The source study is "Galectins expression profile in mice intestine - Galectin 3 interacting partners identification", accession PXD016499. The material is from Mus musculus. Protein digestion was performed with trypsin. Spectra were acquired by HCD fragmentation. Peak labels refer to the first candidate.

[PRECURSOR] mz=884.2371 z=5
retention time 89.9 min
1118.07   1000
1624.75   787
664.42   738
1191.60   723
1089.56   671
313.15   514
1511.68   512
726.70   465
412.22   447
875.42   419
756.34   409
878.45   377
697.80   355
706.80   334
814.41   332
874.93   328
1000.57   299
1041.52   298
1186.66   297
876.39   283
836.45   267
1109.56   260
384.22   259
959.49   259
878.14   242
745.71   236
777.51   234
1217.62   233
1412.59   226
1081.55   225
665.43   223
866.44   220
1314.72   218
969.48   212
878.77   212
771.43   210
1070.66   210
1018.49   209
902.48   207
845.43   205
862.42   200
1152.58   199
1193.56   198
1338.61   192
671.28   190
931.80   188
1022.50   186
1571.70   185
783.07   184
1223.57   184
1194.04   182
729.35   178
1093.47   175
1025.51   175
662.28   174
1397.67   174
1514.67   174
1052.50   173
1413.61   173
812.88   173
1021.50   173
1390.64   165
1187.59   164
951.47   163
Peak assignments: 313.15 internal PTN; 412.22 internal PTNV; 662.28 b11-H2O 2+; 664.42 y6; 671.28 b11 2+; 697.80 b12-H2O 2+; 706.80 b12 2+; 726.70 y19 3+; 745.71 y20 3+; 756.34 b13 2+; 771.43 y14 2+; 777.51 y7; 812.88 b14 2+; 836.45 y15-NH3 2+; 931.80 y25 3+; 959.49 y17 2+; 969.48 y26 3+; 1018.49 b18 2+; 1070.66 y10; 1089.56 y19 2+; 1093.47 b9; 1109.56 y20-NH3 2+; 1118.07 y20 2+; 1191.60 y21 2+; 1314.72 y12; 1412.59 b12; 1511.68 b13; 1624.75 b14
Assignment: AYFQQHGC[+57.0215]TFTAVIPTNVFGPYDNFNIEDGHVLPGLIHK (0.90)
Modifications: carbamidomethylation on C8; Elemental formula: C204H294N52O57S; Calculated monoisotopic mass: 4416.1426 Da; Error: +1.5 ppm; Explained intensity: 56%; Backbone bonds with an ion: 14 of 38; Taxon: Mus musculus; Measured neutral mass: 4416.149 Da; Order not fixed by the main ion series: A1-T9, F10-T11, P15-V18, P21-Y22, D23-F25, N26-I27, E28-D29, G30-V32, P34-K39